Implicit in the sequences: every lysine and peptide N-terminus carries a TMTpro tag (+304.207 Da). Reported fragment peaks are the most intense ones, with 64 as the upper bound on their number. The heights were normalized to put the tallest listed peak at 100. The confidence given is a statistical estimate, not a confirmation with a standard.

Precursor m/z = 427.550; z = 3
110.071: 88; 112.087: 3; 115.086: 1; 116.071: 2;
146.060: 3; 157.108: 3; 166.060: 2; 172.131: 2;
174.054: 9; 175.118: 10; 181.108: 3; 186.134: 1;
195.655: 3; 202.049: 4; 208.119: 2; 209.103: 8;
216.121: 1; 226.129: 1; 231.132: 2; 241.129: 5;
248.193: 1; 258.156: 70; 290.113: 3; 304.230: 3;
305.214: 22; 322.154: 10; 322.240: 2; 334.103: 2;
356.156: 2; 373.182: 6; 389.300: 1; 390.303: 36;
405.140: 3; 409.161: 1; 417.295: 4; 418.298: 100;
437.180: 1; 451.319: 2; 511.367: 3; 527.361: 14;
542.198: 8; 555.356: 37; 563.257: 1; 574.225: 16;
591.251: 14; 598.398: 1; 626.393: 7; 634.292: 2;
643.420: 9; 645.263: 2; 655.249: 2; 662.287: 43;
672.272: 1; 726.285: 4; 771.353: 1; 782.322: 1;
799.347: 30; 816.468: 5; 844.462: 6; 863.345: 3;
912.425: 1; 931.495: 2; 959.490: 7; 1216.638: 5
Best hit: IHAW[+31.9898]DM[+15.9949]R
Confidence in the match: strong, 90%
Close rivals: none found
PTMs: dioxidation on W4 and oxidation on M6; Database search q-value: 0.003; Protein match: Thimet oligopeptidase (Thop1, Q8C1A5); Position in protein: 332-338; Species: Mus musculus; Neutral mass: 1279.628 Da; Order taken from the database: none
Matched peaks:
- Imm-H, 110.071
- Imm-R-NH3, 112.087
- y1-H2O, 157.108
- y1, 175.118
- internal-HA-CO, 181.108
- internal-HA, 209.103
- y2-CH4SO, 258.156
- internal-AW[+31.9898], 290.113
- cleaved tag, 305.214
- y2, 322.154
- internal-W[+31.9898]D, 334.103
- y3-CH4SO, 373.182
- a1, 390.303
- internal-AW[+31.9898]D, 405.140
- b1, 418.298
- y3, 437.180
- a2, 527.361
- internal-HAW[+31.9898]D, 542.198
- b2, 555.356
- y4-CH4SO, 591.251
- a3, 598.398
- b3, 626.393
- y4, 655.249
- y5-CH4SO, 662.287
- y5, 726.285
- y6-CH4SO, 799.347
- a4, 816.468
- b4, 844.462
- y6, 863.345
- a5, 931.495
- b5, 959.490

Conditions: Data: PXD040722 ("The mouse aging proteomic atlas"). Organism: Mus musculus. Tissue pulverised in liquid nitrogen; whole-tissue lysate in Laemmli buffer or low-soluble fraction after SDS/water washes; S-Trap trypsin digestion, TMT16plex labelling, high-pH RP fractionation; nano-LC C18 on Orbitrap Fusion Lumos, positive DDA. Sample conditions: strain: C57BL/6J; genotype: wild type; mixed in run: ages 6, 15, 24 and 30 months. Cleaved with trypsin. For these measurements the instrument was Orbitrap Fusion Lumos.